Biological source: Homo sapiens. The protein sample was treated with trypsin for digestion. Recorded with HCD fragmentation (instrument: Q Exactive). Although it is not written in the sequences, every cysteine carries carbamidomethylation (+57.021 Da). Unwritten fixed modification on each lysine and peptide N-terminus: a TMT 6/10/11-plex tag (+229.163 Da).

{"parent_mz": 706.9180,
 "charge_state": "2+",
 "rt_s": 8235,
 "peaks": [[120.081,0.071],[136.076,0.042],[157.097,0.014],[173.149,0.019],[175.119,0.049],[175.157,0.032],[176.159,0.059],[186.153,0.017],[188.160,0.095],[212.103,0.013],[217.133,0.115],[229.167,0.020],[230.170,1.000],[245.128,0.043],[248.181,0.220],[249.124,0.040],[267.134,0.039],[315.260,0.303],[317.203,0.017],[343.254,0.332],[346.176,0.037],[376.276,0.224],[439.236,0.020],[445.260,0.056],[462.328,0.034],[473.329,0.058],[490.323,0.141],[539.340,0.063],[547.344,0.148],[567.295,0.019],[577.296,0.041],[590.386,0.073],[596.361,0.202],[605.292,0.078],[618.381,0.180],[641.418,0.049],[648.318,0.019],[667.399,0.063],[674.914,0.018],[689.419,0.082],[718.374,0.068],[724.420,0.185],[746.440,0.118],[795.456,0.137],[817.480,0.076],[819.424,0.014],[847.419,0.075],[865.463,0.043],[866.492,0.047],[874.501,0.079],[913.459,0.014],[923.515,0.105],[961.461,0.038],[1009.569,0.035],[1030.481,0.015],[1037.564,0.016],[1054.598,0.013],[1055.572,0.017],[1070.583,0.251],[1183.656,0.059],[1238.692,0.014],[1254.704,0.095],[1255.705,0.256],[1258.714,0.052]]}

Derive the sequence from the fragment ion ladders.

The precursor at m/z 706.9180 with charge 2+ has a neutral mass of 1411.821 Da.

With water plus a proton (19.018) as the starting point, the y ladder from the C-terminus reads:
y1 376.276: +357.258 = K(+229.16)
y2 539.340: +163.064 = Y
y3 596.361: +57.021 = G
y4 667.399: +71.038 = A
y5 724.420: +57.021 = G
y6 795.456: +71.036 = A
y7 866.492: +71.036 = A
y8 923.515: +57.023 = G
y9 1070.583: +147.068 = F
Last y ion to whole peptide (MH+): 342.25 = L/I with the terminal +229.16

The b ions, taken from the N-terminus, build up from a proton (1.007):
b1 343.254: +342.247 = L/I with the terminal +229.16
b2 490.323: +147.069 = F
b3 547.344: +57.021 = G
b4 618.381: +71.037 = A
b5 689.419: +71.038 = A
b6 746.440: +57.021 = G
b7 817.480: +71.040 = A
b8 874.501: +57.021 = G
b9 1037.564: +163.063 = Y
The gap from the last b ion to the whole peptide (MH+, less water) is 357.25, which corresponds to K(+229.16)

Sequence matched: IFGAAGAGYK (theoretical mass 1411.823 Da). Note that the steps do not separate L from I.

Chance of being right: 0.99
Ions assigned:
120.081,Imm-F
136.076,Imm-Y
230.170,whole tag
315.260,a1
343.254,b1
376.276,y1
462.328,a2
490.323,b2
539.340,y2
547.344,b3
590.386,a4
596.361,y3
618.381,b4
667.399,y4
689.419,b5
724.420,y5
746.440,b6
795.456,y6
817.480,b7
866.492,y7
874.501,b8
923.515,y8
1009.569,a9
1037.564,b9
1070.583,y9